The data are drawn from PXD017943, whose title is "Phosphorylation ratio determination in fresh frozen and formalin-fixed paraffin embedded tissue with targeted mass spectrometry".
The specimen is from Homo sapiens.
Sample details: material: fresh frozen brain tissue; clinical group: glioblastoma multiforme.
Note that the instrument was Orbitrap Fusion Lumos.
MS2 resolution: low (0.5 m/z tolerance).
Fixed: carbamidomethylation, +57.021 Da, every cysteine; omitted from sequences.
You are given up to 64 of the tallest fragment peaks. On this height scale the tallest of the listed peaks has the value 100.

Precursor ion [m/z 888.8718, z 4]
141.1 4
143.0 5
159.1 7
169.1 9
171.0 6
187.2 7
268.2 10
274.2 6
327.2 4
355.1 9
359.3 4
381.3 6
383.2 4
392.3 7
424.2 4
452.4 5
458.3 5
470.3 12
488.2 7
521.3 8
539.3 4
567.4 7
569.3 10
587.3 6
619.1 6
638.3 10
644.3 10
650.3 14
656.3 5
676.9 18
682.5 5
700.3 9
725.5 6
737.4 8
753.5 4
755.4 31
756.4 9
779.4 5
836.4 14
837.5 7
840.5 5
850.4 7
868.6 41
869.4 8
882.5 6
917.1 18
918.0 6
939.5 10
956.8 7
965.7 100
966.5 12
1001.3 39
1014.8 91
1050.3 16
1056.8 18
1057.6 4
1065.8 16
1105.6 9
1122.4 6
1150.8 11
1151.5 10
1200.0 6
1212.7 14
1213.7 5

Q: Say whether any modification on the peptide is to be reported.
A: Yes. Present: phosphorylation on S18.

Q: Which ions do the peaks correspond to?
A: 392.3 -> y3, 521.3 -> y4, 650.3 -> y5, 779.4 -> y6, 836.4 -> y7, 1151.5 -> y10, 1014.8 -> y17++, 676.9 -> y17+++, 1050.3 -> y18++, 700.3 -> y18+++, 187.2 -> b2, 488.2 -> b4, 656.3 -> b6, 755.4 -> b7, 868.6 -> b8, 939.5 -> b9, 1212.7 -> b12, 917.1 -> y16-H3PO4++, 1001.3 -> y18-H3PO4++, 1065.8 -> y19-H3PO4++, 1105.6 -> y19-H2O++, 1150.8 -> y21-H3PO4++, 169.1 -> b2-H2O, 355.1 -> b3-H2O, 470.3 -> b4-H2O, 567.4 -> b5-H2O, 638.3 -> b6-H2O, 737.4 -> b7-H2O, 840.5 -> a8, 644.3 -> y17-H3PO4+++ or y16+++, 756.4 -> b7 13C, 837.5 -> y7 13C, 869.4 -> b8 13C, 1213.7 -> b12 13C

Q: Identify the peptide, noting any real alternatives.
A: EGWDPAVLASEGLEAPPS(ph)EKEEGEEGEEECGR
Est. probability: 99%
Could also be: n/a

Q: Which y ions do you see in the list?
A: y3, y4, y5, y6, y7, y10, y17 and y18.

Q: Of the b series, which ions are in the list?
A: b2, b4, b6, b7, b8, b9 and b12.